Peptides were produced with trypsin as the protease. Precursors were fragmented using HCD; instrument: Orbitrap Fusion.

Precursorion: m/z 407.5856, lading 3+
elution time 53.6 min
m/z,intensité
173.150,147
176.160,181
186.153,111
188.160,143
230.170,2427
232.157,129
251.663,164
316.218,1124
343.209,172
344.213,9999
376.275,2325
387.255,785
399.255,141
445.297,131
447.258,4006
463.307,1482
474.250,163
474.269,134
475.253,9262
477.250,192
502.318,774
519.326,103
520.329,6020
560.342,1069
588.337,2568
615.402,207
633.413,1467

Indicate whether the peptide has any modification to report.
Yes. Modification entry: a TMT 6/10/11-plex tag on the N-terminus and a TMT 6/10/11-plex tag on K7.

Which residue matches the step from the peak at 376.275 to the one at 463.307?
Here the gap is 87.032, a match for serine (S) with its residue mass of 87.032.

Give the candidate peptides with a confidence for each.
(+229.16)-NMIIGSK(+229.16), confident

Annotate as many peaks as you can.
230.17 is intact tag, 232.16 is y2++, 251.66 is y3-H2O++, 316.22 is a1, 344.21 is b1, 376.28 is y1, 445.30 is y2-H2O, 447.26 is a2, 463.31 is y2, 475.25 is b2, 502.32 is y3-H2O, 520.33 is y3, 560.34 is a3, 588.34 is b3, 615.40 is y4-H2O, 633.41 is y4